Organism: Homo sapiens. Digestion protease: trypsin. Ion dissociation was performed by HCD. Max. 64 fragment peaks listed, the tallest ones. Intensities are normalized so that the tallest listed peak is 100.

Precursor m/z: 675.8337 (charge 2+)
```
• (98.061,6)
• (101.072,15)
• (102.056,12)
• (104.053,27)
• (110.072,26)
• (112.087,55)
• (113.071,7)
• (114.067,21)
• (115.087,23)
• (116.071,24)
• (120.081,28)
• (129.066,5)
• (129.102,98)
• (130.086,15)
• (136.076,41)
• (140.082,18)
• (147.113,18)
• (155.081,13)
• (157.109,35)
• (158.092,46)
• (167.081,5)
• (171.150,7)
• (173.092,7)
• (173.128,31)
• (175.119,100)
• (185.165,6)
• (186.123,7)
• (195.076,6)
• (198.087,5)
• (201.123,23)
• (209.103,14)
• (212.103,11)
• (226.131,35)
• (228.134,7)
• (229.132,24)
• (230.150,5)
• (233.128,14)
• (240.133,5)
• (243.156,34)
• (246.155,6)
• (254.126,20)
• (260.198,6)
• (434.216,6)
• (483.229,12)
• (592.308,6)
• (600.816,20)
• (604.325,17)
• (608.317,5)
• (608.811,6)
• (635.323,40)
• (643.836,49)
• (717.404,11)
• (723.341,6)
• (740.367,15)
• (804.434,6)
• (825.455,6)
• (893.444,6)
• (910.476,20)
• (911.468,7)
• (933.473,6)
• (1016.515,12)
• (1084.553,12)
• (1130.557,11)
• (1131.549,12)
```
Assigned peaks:
175.119	y1 +R
246.155	y2 +A
434.216	y4 +GM
604.325	y6 +GL
717.404	y7 +I
804.434	y8 +S
933.473	y9 +E
157.109	y1-H2O
158.092	y1-NH3
229.132	y2-NH3
1016.515	y10-CH4SO
1130.557	y11-CH4SO
254.126	b2-NH3
483.229	b4-CH4SO
740.367	b7-CH4SO
910.476	b9-CH4SO
243.156	a2
643.836	prec-CH4SO²⁺
228.134	internal-GLG
102.056	imm(E)
104.053	imm(M)
112.087	imm(R-NH3)
Best hit: RNM(+15.99)ESIGLGMAR
Conf.: 99%
Alternative assignments: none in contention
Molecular formula: C53H95N19O18S2 | Theoretical neutral mass: 1349.6544 Da | Precursor error: -1.1 ppm | Protein match: Uroplakin-2 (UPK2, O00526) | Neutral mass: 1349.653 Da